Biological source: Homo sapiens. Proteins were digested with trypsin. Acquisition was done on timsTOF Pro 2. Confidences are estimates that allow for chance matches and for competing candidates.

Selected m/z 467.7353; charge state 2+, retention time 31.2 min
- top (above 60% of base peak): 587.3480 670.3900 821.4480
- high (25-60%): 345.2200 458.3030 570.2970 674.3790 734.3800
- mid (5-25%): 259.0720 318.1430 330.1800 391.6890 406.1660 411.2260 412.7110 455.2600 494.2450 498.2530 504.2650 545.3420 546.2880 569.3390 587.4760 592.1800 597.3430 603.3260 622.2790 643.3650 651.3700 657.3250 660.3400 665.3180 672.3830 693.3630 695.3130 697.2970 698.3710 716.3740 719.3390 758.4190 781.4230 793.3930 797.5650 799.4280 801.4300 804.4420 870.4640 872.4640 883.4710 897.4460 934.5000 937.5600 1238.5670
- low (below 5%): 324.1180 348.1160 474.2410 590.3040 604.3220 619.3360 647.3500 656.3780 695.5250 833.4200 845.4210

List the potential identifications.
AEM(ox)ELGLR
Estimated confidence: 0.99

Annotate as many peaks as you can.
  345.2200 y3
  458.3030 y4
  587.3480 y5
  734.3800 y6
  348.1160 b3
  569.3390 y5-H2O
  716.3740 y6-H2O
  845.4210 y7-H2O

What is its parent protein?
Hexokinase-1 (HK1, P19367), residues 493 to 500.

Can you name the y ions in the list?
y3, y4, y5 and y6.